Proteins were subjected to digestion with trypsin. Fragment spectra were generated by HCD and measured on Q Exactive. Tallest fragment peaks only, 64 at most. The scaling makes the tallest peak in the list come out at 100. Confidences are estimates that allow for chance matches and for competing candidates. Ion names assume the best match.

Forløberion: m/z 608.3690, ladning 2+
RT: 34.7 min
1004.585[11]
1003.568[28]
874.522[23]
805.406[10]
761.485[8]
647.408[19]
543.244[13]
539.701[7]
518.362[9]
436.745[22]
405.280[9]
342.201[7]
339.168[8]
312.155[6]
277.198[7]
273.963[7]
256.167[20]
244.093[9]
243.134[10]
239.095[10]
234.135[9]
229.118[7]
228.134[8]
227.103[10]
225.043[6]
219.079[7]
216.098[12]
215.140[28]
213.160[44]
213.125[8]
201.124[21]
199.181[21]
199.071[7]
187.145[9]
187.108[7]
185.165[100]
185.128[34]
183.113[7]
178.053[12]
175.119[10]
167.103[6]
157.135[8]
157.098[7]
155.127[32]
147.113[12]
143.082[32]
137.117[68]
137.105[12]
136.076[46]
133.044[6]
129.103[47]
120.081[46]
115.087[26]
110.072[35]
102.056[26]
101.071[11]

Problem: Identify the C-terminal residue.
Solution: Residue: lysine (K).

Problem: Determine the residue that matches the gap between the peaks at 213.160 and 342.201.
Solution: The gap is 129.041, which matches glutamate (E), residue mass 129.043.

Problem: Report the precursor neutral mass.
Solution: A neutral mass of 1214.723 Da follows from (m/z − 1.00728) × 2.

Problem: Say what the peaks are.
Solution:
155.127,y1 +K[Label:13C(6)15N(2)]
405.280,y3 +NK[Label:13C(6)15N(2)]
518.362,y4 +L
647.408,y5 +E
874.522,y7 +NI
1003.568,y8 +E
213.160,b2 +VL
342.201,b3 +E
137.117,y1-H2O
185.165,a2
102.056,imm(E)

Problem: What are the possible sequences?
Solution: VLENIELNK[Label:13C(6)15N(2)]K[Label:13C(6)15N(2)], probability 99%

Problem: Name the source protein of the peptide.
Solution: Eukaryotic translation initiation factor 3 subunit L (EIF3L, Q9Y262, Homo sapiens), residues 293 to 302.

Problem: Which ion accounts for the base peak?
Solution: m/z 185.165 is identified as a2, representing the first 2 residues (VL), charge 1+, minus CO.